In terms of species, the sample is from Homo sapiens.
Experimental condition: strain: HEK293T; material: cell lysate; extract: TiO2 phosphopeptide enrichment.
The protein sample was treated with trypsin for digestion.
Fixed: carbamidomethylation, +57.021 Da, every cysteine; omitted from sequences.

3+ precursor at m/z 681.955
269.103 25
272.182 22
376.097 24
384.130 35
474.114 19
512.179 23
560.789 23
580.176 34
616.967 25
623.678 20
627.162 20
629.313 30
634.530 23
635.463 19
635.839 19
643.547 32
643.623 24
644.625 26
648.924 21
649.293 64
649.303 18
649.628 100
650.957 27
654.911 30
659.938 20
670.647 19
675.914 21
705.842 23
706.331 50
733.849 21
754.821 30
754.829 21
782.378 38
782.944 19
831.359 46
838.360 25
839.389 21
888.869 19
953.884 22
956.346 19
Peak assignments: 953.884 -> y16++; 269.103 -> b2; 384.130 -> b3; 754.821 -> b13++; 956.346 -> y7-H2O; 839.389 -> y15-H3PO4++; 705.842 -> b13-H3PO4++; 649.293 -> prec-H3PO4+++; 649.628 -> prec-H3PO4+++ isotope
Best hit: HMDPPPAPVQDRS(+79.97)PS(+79.97)PR [0.90]
Calculated mass: 2042.8435 Da
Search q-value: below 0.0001
Protein: Microtubule-associated protein 1B (MAP1B, P46821)
Location: 2197-2213
Observed mass: 2042.843 Da